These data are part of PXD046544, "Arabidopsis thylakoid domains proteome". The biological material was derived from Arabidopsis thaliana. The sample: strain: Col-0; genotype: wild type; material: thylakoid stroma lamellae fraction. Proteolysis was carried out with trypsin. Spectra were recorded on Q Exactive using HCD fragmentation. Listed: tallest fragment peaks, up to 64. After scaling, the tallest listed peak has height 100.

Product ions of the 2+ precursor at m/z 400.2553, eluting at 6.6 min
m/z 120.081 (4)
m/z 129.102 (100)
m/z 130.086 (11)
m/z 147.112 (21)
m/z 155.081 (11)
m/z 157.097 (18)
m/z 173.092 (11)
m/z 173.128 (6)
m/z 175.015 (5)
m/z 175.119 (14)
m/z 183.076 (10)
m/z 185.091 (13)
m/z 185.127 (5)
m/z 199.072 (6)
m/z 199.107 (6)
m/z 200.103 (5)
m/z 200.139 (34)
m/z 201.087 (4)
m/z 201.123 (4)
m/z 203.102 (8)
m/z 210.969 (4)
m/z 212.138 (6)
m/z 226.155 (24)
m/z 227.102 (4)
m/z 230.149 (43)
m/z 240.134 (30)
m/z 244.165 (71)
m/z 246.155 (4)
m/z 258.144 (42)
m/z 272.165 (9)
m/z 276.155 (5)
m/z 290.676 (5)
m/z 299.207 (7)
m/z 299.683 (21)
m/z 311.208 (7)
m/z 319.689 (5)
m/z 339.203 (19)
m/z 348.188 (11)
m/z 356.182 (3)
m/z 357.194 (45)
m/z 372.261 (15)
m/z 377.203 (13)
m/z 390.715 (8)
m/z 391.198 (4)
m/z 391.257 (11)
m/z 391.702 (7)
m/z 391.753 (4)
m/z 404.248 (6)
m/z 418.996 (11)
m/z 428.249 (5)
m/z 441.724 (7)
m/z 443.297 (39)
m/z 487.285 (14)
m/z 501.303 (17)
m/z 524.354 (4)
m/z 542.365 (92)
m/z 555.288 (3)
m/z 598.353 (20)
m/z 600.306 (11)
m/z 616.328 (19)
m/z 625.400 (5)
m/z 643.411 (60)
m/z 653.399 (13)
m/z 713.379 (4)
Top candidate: K[Formyl]TVAKPK, leaning or [Formyl]-KTVAKPK, doubtful
Interpreted peaks (top candidate): y1+ +K (147.112), y2+ +P (244.165), y3+ +K (372.261), y4+ +A (443.297), y5+ +V (542.365), y6+ +T (643.411), b2+ +K[Formyl]T (258.144), b4+ +VA (428.249), b6+ +KP (653.399), y1-NH3+ (130.086), y2-H2O+ (226.155), y6-H2O+ (625.400), b2-H2O+ (240.134), b3-H2O+ (339.203), a1+ (129.102), a2+ (230.149), internal TV-CO (173.128), internal AK (200.139), internal TV (201.123), internal VAK (299.207)